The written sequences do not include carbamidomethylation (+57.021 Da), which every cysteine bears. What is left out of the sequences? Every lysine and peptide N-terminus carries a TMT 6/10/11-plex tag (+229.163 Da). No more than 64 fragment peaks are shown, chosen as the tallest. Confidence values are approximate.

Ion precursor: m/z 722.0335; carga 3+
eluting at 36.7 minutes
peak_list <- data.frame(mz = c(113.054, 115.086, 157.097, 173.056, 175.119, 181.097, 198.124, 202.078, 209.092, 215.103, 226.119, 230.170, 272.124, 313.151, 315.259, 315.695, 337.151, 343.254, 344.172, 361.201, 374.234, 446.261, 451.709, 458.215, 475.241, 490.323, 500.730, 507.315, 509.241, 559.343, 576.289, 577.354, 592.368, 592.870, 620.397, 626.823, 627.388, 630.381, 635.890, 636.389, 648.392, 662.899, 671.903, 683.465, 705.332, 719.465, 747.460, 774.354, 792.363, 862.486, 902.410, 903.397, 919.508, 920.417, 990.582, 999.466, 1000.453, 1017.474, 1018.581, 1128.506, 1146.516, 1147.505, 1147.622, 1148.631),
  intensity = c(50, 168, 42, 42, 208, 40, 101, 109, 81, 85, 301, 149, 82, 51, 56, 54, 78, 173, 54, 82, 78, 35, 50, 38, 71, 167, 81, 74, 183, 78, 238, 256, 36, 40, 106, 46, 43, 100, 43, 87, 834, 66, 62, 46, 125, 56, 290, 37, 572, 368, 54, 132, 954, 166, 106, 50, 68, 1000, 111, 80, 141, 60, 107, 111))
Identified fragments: 175.119 [y(1) +R], 361.201 [y(2) +W], 475.241 [y(3) +N], 576.289 [y(4) +T], 705.332 [y(5) +E], 792.363 [y(6) +S], 920.417 [y(7) +Q], 1017.474 [y(8) +P], 509.241 [y(8)^2], 1146.516 [y(9) +E], 343.254 [b(1) +L], 490.323 [b(2) +F], 577.354 [b(3) +S], 648.392 [b(4) +A], 747.460 [b(5) +V], 862.486 [b(6) +D], 919.508 [b(7) +G], 1018.581 [b(8) +V], 1147.622 [b(9) +E], 344.172 [y(2)-17], 458.215 [y(3)-17], 774.354 [y(6)-18], 902.410 [y(7)-18], 903.397 [y(7)-17], 451.709 [y(7)-18^2], 999.466 [y(8)-18], 1000.453 [y(8)-17], 500.730 [y(8)-17^2], 1128.506 [y(9)-18], 559.343 [b(3)-18], 630.381 [b(4)-18], 315.259 [a(1)], 620.397 [a(4)], 719.465 [a(5)], 990.582 [a(8)], 157.097 [int. GV], 173.056 [int. DG], 198.124 [int. PQ-28], 215.103 [int. VD], 226.119 [int. PQ], 272.124 [int. VDG], 313.151 [int. PQS], 230.170 [cleaved tag], 1148.631 [b(9)+i]
Proposed sequence: LFSAVDGVEPQSETNWR
Conf.: secure
PTMs: only the fixed ones; Error: -0.6 ppm; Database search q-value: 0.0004; Precursor neutral mass: 2163.079 Da; Specificity: one end was not made by the enzyme; Residues whose order the peaks leave open: none

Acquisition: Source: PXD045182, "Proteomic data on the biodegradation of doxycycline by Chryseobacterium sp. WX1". The material is from Chryseobacterium sp. P567. Cells lysed in 8 M urea/1% SDS with sonication, BCA quantified, reduced, alkylated, digested; peptides TMT-labelled, pooled, fractionated by high-pH C18 UPLC; fractions analysed on Orbitrap Exploris 480. The sample: strain: WX1; material: cells; time: 24 h; medium: doxycycline degradation medium. The digesting enzyme was trypsin. The fragmentation method was HCD, and the measurements were made on Orbitrap Exploris 480.